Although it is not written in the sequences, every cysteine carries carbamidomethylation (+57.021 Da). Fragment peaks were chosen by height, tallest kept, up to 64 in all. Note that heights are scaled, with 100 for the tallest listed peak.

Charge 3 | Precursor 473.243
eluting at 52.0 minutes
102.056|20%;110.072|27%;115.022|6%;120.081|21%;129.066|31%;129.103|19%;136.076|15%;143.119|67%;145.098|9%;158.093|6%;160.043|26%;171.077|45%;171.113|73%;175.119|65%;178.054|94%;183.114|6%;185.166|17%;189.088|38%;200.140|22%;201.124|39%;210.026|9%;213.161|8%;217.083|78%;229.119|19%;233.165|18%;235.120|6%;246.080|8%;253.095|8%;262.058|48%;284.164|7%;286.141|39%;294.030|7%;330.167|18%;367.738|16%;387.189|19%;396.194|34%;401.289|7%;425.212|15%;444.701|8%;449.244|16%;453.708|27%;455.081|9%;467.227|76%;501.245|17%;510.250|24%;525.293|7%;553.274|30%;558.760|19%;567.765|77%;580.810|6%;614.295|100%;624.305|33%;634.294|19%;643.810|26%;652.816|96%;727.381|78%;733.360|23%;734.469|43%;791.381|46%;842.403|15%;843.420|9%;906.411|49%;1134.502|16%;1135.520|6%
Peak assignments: 175.119 [y(1)], 425.212 [y(3)], 553.274 [y(4)], 791.381 [y(6)], 396.194 [y(6)²⁺], 906.411 [y(7)], 453.708 [y(7)²⁺], 510.250 [y(8)²⁺], 567.765 [y(9)²⁺], 624.305 [y(10)²⁺], 652.816 [y(11)²⁺], 171.113 [b(2)], 158.093 [y(1)-NH3], 387.189 [y(6)-H2O²⁺], 444.701 [y(7)-H2O²⁺], 501.245 [y(8)-H2O²⁺], 558.760 [y(9)-H2O²⁺], 643.810 [y(11)-H2O²⁺], 143.119 [a(2)], 201.124 [internal-ID-CO], 229.119 [internal-ID], 253.095 [internal-DH], 286.141 [internal-GID], 467.227 [internal-IDHT], 110.072 [Imm-H], 136.076 [Imm-Y]
Plausible peptides:
* IGIDIDHTQSYR, probability 99%
Monoisotopic mass: 1416.6997 Da; Cleavages seen: 9 of 11; Source protein: Msx2-interacting protein (SPEN, Q96T58); Protein's organism: Homo sapiens; Precursor neutral mass: 1416.707 Da

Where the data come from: The sample is from Homo sapiens. Recorded for this sample: treatment: SP1 motif DNA; method: label-free; reduction/alkylation: DTT and iodoacetamide. Protease: trypsin. Dissociation method: HCD.